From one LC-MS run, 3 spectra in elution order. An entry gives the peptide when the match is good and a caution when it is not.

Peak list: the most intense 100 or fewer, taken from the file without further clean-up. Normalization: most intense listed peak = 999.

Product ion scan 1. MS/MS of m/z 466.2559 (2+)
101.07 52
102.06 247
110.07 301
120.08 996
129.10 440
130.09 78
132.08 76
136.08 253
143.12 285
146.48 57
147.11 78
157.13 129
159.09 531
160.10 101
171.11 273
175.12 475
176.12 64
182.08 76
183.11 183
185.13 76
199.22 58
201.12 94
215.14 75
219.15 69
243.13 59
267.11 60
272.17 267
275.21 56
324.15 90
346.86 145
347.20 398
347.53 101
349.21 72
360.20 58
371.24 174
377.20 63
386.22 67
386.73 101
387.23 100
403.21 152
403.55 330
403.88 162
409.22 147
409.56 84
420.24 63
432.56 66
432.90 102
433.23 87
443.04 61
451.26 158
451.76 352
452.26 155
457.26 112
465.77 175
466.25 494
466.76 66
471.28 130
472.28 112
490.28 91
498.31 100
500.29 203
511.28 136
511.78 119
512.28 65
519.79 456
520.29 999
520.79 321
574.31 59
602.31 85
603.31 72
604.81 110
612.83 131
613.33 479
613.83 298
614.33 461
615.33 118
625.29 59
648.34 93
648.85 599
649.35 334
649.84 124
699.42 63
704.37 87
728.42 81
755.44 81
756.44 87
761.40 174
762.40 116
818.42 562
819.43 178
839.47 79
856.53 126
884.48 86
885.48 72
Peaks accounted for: y1 175.12, y2 272.17, y3 371.24, y4 500.29, y6 761.40, y7 818.42, b2 171.11, a2 143.12, imm(E) 102.06, imm(F) 120.08, y1+i 176.12, y6+i 762.40, y7+i 819.43
Peptide: LGFNEVPR
Match probability: 90%

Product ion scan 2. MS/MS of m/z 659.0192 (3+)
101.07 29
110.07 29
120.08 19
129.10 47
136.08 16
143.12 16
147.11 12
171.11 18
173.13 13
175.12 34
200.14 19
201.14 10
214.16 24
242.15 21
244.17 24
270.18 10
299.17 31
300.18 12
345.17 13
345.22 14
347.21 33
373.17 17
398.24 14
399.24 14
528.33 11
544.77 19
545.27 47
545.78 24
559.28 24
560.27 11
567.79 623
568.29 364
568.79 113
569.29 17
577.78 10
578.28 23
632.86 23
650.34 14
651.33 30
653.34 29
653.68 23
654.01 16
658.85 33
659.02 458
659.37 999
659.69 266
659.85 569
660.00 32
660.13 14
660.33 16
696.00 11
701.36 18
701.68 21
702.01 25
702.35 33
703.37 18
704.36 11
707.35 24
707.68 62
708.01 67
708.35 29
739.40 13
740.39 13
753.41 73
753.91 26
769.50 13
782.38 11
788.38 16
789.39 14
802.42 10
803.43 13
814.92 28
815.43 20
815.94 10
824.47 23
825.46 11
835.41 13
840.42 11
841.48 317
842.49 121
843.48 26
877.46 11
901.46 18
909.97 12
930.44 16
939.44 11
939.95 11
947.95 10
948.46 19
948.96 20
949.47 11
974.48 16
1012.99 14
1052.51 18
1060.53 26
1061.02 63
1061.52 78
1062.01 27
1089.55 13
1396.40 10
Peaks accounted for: y1 175.12, y3 347.21, y10(2+) 567.79, y15(3+) 569.29, y16(2+) 909.97, b3 399.24, b7 841.48, b14(2+) 814.92, y7-NH3 835.41, y10-NH3(2+) 559.28, y16-NH3(2+) 901.46, b7-NH3 824.47, parent-NH3(3+) 653.34, parent(3+) 659.02, imm(Q) 101.07, imm(Y) 136.08, y10(2+)+i 568.29, y10(2+)+2i 568.79, parent-NH3(3+)+i 653.68, parent-NH3(3+)+2i 654.01, b14(2+)+i 815.43, b7-NH3+i 825.46, b7+i 842.49
Peptide: RLELLTDPGQAYRDTAR
Match probability: 60%
Alternatives: none of these - 40%

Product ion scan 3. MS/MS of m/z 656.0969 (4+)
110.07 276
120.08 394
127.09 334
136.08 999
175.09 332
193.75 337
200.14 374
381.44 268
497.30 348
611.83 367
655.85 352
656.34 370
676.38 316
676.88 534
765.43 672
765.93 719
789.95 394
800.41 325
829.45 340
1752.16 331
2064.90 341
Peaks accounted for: no assignments
Peptide: unidentified

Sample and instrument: Sample details: material: cells; genotype: wild type; treatment: electron donor: ethanol; dose: 20 mM; medium: sulfate basal medium with cobalt and vitamin B12; time: mid-exponential phase. Proteolysis was carried out with trypsin. Spectra were acquired by HCD fragmentation; the instrument was Orbitrap Exploris 480.